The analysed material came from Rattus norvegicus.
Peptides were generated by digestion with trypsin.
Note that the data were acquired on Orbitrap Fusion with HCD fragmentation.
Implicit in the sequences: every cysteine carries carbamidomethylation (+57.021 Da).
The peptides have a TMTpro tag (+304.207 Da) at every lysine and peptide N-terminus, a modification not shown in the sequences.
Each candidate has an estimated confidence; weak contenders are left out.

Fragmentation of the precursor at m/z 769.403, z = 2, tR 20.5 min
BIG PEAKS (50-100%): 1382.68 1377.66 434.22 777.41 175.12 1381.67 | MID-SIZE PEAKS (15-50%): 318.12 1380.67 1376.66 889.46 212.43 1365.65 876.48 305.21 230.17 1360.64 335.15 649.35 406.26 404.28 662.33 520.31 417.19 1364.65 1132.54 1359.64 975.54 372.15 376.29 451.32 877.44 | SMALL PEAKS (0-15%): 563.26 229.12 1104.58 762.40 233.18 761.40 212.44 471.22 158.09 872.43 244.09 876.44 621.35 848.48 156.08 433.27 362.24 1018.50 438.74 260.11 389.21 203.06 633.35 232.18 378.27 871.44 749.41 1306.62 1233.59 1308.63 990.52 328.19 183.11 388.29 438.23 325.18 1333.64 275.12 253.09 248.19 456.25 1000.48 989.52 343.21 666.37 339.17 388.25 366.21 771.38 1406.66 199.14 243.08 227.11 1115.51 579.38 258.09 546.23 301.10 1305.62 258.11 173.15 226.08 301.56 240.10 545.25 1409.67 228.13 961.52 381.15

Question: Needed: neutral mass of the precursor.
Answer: 1536.791 Da = 2 × (m/z − 1.00728).

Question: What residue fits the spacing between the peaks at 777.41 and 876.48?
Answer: Peak-to-peak difference 99.07; matches valine (V), residue mass 99.07.

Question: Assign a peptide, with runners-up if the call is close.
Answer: {"TNEQVVEVCR": "99%"}

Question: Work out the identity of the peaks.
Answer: 434.22 y3 | 777.41 b4 | 175.12 y1 | 318.12 y2-NH3 | 889.46 y7 | 876.48 b5 | 305.21 cleaved tag | 335.15 y2 | 649.35 b3 | 406.26 b1 | 662.33 y5 | 520.31 b2 | 417.19 y3-NH3 | 1132.54 y9 | 975.54 b6 | 372.15 NEQ internal | 563.26 y4 | 1104.58 b7 | 761.40 y6 | 471.22 NEQV internal | 158.09 y1-NH3 | 872.43 y7-NH3 | 621.35 a3 | 848.48 a5 | 1018.50 y8 | 378.27 a1 | 871.44 y7-H2O | 749.41 a4 | 328.19 VVE internal | 456.25 EQVV internal | 1000.48 y8-H2O | 1115.51 y9-NH3 | 546.23 y4-NH3 | 545.25 y4-H2O

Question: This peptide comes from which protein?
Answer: Natural resistance-associated macrophage protein 2 (Slc11a2, O54902), residues 326 to 335.

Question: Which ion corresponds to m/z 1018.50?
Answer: m/z 1018.50 is y8: the last 8 residues (EQVVEVCR), charge 1+.